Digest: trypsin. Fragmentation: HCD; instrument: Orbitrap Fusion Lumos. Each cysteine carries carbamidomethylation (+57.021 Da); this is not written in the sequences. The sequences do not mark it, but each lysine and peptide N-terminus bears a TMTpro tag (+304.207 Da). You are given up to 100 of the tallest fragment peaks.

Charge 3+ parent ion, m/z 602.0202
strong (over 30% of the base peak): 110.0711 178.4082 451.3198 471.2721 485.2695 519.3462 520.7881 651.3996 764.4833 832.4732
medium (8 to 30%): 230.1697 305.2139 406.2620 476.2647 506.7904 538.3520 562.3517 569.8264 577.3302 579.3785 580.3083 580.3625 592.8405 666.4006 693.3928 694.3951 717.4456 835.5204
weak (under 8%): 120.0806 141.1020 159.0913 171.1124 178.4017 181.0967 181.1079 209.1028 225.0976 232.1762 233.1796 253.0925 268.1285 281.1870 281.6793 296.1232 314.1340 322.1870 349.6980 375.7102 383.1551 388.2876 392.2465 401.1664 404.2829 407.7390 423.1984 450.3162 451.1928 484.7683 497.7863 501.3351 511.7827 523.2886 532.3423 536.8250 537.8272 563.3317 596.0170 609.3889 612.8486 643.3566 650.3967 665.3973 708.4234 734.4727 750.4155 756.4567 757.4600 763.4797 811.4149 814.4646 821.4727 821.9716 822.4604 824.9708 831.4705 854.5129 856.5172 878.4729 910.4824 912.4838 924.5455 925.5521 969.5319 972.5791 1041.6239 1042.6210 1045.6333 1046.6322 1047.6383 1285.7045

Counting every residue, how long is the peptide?
11 residues long.

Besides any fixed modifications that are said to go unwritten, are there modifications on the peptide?
No, none.

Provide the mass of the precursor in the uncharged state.
In daltons, 1803.039, from (m/z − 1.00728) × 3.

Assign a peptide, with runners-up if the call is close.
- TLPTDHALAEK | high

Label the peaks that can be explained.
832.4732 = b5, 485.2695 = b6 2+, 110.0711 = Imm-H, 451.3198 = y1, 651.3996 = y3, 764.4833 = y4, 520.7881 = b7 2+, 519.3462 = b2, 580.3625 = y2, 835.5204 = y5, 305.2139 = cleaved tag, 577.3302 = b8 2+, 476.2647 = b6-H2O 2+, 562.3517 = y2-H2O, 406.2620 = b1, 717.4456 = b4, 209.1028 = int(HA), 225.0976 = int(DH-CO), 643.3566 = y9 2+, 296.1232 = int(PTD-H2O), 314.1340 = int(PTD), 511.7827 = b7-H2O 2+, 596.0170 = parent-H2O 3+, 612.8486 = b9 2+, 814.4646 = b5-H2O, 969.5319 = b6, 501.3351 = b2-H2O, 563.3317 = y2-NH3, 1285.7045 = y9, 253.0925 = int(DH), 972.5791 = y6, 281.6793 = y2-H2O 2+, 181.1079 = int(HA-CO), 451.1928 = int(PTDH), 322.1870 = int(HAL)

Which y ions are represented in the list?
y1, y2, y3, y4, y5, y6 and y9.

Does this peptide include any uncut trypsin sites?
It has none.

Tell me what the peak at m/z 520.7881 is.
The signal at m/z 520.7881 corresponds to b7 2+, namely the first 7 residues (TLPTDHA), charge 2+.

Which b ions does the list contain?
b1, b2, b4, b5, b6, b7, b8 and b9.